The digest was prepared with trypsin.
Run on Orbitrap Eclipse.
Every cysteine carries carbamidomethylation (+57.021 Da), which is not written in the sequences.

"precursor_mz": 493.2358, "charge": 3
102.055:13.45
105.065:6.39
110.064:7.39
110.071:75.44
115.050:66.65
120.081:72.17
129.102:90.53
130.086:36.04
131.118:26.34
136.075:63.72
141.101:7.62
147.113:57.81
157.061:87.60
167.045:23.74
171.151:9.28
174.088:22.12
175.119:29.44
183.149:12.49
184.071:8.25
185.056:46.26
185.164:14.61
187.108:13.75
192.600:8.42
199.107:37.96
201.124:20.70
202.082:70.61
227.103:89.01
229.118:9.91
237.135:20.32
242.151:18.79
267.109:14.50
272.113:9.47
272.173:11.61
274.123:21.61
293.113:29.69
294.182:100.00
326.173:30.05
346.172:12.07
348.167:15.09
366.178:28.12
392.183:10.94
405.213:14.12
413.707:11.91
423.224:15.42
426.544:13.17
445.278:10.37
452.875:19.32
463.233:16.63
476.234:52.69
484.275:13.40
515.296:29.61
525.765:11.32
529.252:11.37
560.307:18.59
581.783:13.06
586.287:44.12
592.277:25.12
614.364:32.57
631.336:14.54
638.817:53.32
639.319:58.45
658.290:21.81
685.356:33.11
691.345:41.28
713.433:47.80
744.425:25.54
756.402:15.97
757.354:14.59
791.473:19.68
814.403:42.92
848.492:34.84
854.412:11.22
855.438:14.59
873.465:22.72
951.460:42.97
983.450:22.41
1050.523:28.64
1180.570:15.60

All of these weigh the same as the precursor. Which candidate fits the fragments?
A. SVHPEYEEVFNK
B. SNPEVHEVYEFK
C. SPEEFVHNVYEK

B
Matched b and y fragment ions: 3 for A, 12 for B and 1 for C.

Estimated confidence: confident, 99%
Matched peaks: 102.055 = Imm-E, 110.071 = Imm-H, 120.081 = Imm-F, 129.102 = y1-H2O, 130.086 = y1-NH3, 136.075 = Imm-Y, 147.113 = y1, 174.088 = a2, 184.071 = b2-H2O, 185.056 = b2-NH3, 202.082 = b2, 294.182 = y2, 326.173 = internal PEV, 348.167 = internal EVH-H2O, 366.178 = internal EVH, 392.183 = internal EVY, 405.213 = y3-H2O, 423.224 = y3, 463.233 = internal PEVH, 476.234 = y7++, 525.765 = y8++, 581.783 = y9-NH3++, 586.287 = y4, 592.277 = internal PEVHE, 638.817 = y10++, 639.319 = y10++ isotope, 685.356 = y5, 691.345 = internal PEVHEV, 814.403 = y6, 951.460 = y7, 1050.523 = y8